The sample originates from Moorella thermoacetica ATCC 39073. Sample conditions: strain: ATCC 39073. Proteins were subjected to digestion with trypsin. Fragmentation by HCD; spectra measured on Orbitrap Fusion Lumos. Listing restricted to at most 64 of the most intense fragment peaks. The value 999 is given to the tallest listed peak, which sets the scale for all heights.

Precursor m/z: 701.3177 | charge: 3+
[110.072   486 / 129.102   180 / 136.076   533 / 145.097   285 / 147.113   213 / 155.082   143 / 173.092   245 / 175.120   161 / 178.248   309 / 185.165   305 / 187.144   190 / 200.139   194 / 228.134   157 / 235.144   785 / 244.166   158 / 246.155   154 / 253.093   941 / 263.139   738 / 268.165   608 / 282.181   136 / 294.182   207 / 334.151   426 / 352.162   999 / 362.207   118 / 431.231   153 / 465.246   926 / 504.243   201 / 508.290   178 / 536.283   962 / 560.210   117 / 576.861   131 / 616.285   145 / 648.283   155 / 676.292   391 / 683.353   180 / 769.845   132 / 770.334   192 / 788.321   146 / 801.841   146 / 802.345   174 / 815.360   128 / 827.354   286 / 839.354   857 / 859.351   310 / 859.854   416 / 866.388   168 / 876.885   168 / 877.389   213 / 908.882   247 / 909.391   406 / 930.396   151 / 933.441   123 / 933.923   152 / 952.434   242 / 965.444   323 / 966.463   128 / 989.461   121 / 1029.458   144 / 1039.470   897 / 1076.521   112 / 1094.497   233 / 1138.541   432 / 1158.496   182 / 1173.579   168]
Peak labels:
147.11  y1
294.18  y2
815.36  y7
930.40  y8
1029.46  y9
1158.50  y10
648.28  y11++
801.84  y14++
859.35  y15++
908.88  y16++
173.09  b2
129.10  y1-H2O
866.39  y8-CH4SO
1094.50  y10-CH4SO
616.29  y11-CH4SO++
769.85  y14-CH4SO++
827.35  y15-CH4SO++
876.89  y16-CH4SO++
155.08  b2-H2O
268.17  b3-H2O
145.10  a2
110.07  H immonium
136.08  Y immonium
802.35  y14++ isotope
859.85  y15++ isotope
877.39  y16-CH4SO++ isotope
909.39  y16++ isotope
Proposed peptide: ATLVDGSYHEVDSSEM(ox)AFK
Conf.: 0.99
Molecular formula: C90H136N22O34S
Error: +0.1 ppm
Bonds covered: 11 of 18
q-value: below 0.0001
Apparently also in the isolation window: VYVSIYGDEEAR (2+), giving y1 175.12, y2 246.16, b2 263.14, b3 362.21, y4 504.24, y6 676.29, y7 839.35, y8 952.43, y9 1039.47, y10 1138.54